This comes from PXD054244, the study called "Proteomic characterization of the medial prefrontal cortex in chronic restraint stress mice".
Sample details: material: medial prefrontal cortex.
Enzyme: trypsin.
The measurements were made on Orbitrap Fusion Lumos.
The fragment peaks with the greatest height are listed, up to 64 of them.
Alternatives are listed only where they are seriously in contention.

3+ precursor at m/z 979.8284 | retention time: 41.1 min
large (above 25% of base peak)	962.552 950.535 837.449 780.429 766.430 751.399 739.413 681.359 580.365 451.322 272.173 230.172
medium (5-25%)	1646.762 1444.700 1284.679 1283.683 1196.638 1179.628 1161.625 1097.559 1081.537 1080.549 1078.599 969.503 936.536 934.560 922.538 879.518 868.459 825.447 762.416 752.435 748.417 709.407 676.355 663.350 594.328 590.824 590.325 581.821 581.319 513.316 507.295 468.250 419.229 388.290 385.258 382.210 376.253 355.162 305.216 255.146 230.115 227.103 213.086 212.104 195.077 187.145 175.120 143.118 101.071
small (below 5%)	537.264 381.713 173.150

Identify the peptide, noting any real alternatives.
(+304.21)-AMSSVGIQTISDC(+57.02)SVQTEPEQLPR - firm, 99%

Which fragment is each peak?
101.071 -> imm. Q, 175.120 -> y1, 212.104 -> int QT-H2O, 227.103 -> int EP, 230.115 -> int QT, 255.146 -> y2-NH3, 272.173 -> y2, 305.216 -> intact tag, 355.162 -> int PEQ, 376.253 -> b1, 385.258 -> y3, 468.250 -> int PEQL, 507.295 -> b2, 513.316 -> y4, 594.328 -> b3, 663.350 -> b4-H2O, 681.359 -> b4, 739.413 -> y6, 752.435 -> a5, 762.416 -> b5-H2O, 780.429 -> b5, 837.449 -> b6, 868.459 -> y7, 922.538 -> a7, 950.535 -> b7, 969.503 -> y8, 1078.599 -> b8, 1097.559 -> y9, 1161.625 -> b9-H2O, 1196.638 -> y10

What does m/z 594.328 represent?
That peak, m/z 594.328, is b3: the first 3 residues (AMS), charge 1+.

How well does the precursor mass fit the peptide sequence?
+3.0 ppm, based on a calculated m/z of 979.8254.